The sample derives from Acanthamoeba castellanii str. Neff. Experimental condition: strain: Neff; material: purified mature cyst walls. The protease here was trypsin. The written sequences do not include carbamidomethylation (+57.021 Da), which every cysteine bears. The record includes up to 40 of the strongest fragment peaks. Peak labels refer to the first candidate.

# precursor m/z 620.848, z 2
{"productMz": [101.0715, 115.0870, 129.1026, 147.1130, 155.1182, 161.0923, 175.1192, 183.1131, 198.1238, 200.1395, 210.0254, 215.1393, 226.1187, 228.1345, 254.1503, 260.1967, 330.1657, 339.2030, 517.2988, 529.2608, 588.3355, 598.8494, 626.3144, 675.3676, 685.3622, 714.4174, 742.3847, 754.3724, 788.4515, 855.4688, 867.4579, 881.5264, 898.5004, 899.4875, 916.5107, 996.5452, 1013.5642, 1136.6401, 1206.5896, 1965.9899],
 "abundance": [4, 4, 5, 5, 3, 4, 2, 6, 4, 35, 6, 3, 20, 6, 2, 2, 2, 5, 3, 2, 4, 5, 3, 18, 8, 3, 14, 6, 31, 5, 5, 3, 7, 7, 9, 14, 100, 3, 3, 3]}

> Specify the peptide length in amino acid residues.
It has 11 residues.

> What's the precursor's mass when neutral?
1239.681 Da, which is the difference m/z − 1.00728 multiplied by 2.

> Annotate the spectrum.
y9 = 1013.5642, a2 = 200.1395, y7 = 788.4515, int(PQ) = 226.1187, y6 = 675.3676, y9-NH3 = 996.5452, y8 = 916.5107, y8-NH3 = 899.4875, y8-H2O = 898.5004, b2 = 228.1345, int(LPQ) = 339.2030, y1 = 147.1130, y1-H2O = 129.1026, imm. Q = 101.0715, y5 = 588.3355, int(PQ-CO) = 198.1238, int(PQLSAE) = 626.3144, y4 = 517.2988, y2 = 260.1967

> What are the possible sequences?
NLPQLSAEQIK [confident, 99%]

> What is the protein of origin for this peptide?
Carbohydrate binding domain cbm49 protein (ACA1_304510, L8GUY9), residues 173 to 183 (shared; other genes: 1).

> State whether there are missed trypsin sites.
Zero.